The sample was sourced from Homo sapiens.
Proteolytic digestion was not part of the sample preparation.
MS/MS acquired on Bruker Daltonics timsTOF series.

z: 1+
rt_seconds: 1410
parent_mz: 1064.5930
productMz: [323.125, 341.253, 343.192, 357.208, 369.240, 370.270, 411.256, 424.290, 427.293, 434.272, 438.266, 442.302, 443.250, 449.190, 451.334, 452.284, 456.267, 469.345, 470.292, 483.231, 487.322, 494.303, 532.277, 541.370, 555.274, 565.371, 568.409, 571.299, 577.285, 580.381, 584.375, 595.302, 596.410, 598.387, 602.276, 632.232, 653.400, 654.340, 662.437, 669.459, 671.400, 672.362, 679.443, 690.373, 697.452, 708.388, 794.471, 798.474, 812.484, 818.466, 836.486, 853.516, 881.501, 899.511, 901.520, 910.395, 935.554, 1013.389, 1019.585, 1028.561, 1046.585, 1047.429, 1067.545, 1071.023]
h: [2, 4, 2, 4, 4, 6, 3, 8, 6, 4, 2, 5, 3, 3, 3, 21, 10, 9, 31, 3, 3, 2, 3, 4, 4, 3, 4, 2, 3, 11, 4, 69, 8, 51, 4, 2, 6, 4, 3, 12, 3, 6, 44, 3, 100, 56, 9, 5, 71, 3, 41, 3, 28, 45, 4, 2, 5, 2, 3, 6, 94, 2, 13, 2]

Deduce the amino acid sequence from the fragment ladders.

In neutral form, the 1+ precursor at m/z 1064.5930 has a mass of 1063.586 Da.

y-ion series, C-terminus onward, starting at 19.018 (water plus a proton):
y? 595.302: +576.284 = a stretch that the mass alone does not identify
y? 708.388: +113.086 = L/I
y? 836.486: +128.098 = K
y? 935.554: +99.068 = V
Delta (MH+ - last y): 129.04 = E

b series, reading in from the N-terminus, initial value a proton (1.007):
b? 357.208: +356.201 = a stretch that the mass alone does not identify
b? 470.292: +113.084 = L/I
b? 598.387: +128.095 = K
b? 697.452: +99.065 = V
b? 812.484: +115.032 = D
b? 899.511: +87.027 = S
Gap from the last b ion to MH+ - H2O: 147.07 = F

Peptide matched to the spectrum: EVKLKVDSF, computed mass 1063.591 Da. The steps do not tell L from I, so the letters chosen there are not shown by the ladders.

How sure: 0.99
What each peak is: 595.302 [y5]; 708.388 [y6]; 836.486 [y7]; 935.554 [y8]; 357.208 [b3]; 470.292 [b4]; 598.387 [b5]; 697.452 [b6]; 812.484 [b7]; 899.511 [b8]; 449.190 [y4-H2O]; 577.285 [y5-H2O]; 690.373 [y6-H2O]; 818.466 [y7-H2O]; 452.284 [b4-H2O]; 580.381 [b5-H2O]; 679.443 [b6-H2O]; 794.471 [b7-H2O]; 881.501 [b8-H2O]; 442.302 [a4]; 669.459 [a6]; 1046.585 [parent-H2O]; 341.253 [internal VKL]; 343.192 [internal KVD]; 469.345 [internal VKLK]